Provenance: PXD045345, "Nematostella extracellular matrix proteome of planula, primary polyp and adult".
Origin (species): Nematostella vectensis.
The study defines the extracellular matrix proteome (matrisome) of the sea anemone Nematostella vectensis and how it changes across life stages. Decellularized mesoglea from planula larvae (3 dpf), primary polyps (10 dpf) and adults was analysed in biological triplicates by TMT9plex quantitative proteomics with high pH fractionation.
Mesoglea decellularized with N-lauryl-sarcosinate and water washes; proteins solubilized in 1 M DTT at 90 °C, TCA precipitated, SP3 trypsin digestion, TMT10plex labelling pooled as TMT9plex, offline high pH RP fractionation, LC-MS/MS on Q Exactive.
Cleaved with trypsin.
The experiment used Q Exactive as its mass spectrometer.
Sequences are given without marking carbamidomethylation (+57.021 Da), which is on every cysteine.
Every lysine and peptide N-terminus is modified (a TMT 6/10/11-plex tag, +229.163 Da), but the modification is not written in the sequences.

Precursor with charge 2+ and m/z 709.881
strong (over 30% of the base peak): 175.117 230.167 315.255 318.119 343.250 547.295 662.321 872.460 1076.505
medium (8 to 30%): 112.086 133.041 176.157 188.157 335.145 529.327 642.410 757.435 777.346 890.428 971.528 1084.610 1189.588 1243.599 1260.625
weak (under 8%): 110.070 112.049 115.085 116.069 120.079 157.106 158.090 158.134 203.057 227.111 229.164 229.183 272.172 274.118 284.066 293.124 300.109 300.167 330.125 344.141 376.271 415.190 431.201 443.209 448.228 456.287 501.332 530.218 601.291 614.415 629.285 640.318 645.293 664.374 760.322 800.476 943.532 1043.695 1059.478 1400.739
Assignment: IWLDDVICR
Assignment confidence: firm, 99%
Modifications: only the fixed ones | Backbone bonds with an ion: 8 of 8 | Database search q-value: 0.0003 | Species: Nematostella vectensis | Observed mass: 1417.747 Da | Order not shown by the fragments: none
Explained peaks: {"112.09": "R-NH3 immonium", "133.04": "C(cam) immonium", "157.11": "y1-H2O", "158.09": "y1-NH3", "175.12": "y1", "230.17": "tag ion", "272.17": "int. WL-CO", "274.12": "int. IC", "300.17": "int. WL", "315.26": "a1", "318.12": "y2-NH3", "330.13": "int. DDV", "335.15": "y2", "343.25": "b1", "344.14": "int. LDD", "415.19": "int. WLD", "431.20": "y3-NH3", "443.21": "int. LDDV", "448.23": "y3", "501.33": "a2", "529.33": "b2", "530.22": "int. WLDD", "547.30": "y4", "614.42": "a3", "642.41": "b3", "645.29": "y5-NH3", "662.32": "y5", "757.44": "b4", "760.32": "y6-NH3", "777.35": "y6", "872.46": "b5", "890.43": "y7", "943.53": "a6", "971.53": "b6", "1059.48": "y8-NH3", "1076.51": "y8", "1084.61": "b7"}